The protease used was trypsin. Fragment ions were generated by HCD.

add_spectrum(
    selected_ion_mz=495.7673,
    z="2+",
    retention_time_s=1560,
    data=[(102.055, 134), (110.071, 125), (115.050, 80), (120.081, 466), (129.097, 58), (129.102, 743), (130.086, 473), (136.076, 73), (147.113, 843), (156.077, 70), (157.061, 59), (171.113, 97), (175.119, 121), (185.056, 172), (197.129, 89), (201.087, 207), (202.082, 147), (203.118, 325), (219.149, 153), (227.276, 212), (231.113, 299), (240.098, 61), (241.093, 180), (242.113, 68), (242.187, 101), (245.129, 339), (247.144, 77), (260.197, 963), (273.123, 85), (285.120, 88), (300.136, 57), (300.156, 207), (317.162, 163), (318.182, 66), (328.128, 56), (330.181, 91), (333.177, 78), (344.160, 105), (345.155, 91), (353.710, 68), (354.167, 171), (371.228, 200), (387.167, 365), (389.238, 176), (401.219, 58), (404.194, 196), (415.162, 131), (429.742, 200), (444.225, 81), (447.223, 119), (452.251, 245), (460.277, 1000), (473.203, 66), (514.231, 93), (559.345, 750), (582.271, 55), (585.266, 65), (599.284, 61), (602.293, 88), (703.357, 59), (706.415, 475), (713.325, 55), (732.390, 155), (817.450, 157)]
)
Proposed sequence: SNT(-18.01)FVAELK
Confidence: 0.90
Could also be: none
Modifications: dehydration on T3; Explained intensity: 72%; Backbone bonds with an ion: 8 of 8; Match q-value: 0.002; Order not shown by the fragments: none
Labelled peaks: 147.113 (y1) | 260.197 (y2) | 389.238 (y3) | 460.277 (y4) | 559.345 (y5) | 706.415 (y6) | 353.710 (y6++) | 452.251 (y8++) | 202.082 (b2) | 285.120 (b3) | 602.293 (b6) | 129.102 (y1-H2O) | 130.086 (y1-NH3) | 242.187 (y2-H2O) | 371.228 (y3-H2O) | 185.056 (b2-NH3) | 415.162 (b4-NH3) | 514.231 (b5-NH3) | 585.266 (b6-NH3) | 713.325 (b7-H2O) | 171.113 (VA internal) | 201.087 (AE internal) | 203.118 (T(-18.01)F-CO internal) | 219.149 (FV-CO internal) | 231.113 (T(-18.01)F internal) | 247.144 (FV internal) | 300.156 (VAE internal) | 318.182 (FVA internal) | 330.181 (T(-18.01)FV internal) | 345.155 (NT(-18.01)F internal) | 401.219 (T(-18.01)FVA internal) | 444.225 (NT(-18.01)FV internal) | 447.223 (FVAE internal) | 102.055 (imm E) | 120.081 (imm F)